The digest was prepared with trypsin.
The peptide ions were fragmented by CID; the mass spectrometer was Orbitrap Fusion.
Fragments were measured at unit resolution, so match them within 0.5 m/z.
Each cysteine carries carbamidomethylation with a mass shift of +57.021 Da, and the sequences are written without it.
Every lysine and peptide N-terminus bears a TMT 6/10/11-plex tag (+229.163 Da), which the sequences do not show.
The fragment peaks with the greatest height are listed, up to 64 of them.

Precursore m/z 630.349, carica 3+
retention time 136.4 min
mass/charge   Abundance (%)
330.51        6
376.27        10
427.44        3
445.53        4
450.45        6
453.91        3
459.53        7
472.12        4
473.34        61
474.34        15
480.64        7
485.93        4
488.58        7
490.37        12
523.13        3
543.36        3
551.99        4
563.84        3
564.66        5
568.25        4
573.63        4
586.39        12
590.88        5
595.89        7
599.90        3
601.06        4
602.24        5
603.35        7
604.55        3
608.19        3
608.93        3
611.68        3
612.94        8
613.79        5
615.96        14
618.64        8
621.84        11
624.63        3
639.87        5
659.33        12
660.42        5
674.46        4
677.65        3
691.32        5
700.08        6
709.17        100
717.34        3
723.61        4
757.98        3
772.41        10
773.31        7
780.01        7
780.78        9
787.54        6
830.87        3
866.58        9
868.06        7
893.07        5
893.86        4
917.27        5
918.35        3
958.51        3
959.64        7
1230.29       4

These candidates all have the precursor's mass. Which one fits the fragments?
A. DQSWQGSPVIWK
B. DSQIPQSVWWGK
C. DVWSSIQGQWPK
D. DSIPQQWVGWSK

(C)
Matched b and y fragment ions: 5 for A, 3 for B, 12 for C and 3 for D.

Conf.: 99%
Labelled peaks: 376.27 is y1, 473.34 is y2, 659.33 is y3, 787.54 is y4, 723.61 is y10^2+, 717.34 is b4, 615.96 is b9^2+, 709.17 is b10^2+, 621.84 is y9-NH3^2+ or y9-H2O^2+, 474.34 is y2 13C, 660.42 is y3 13C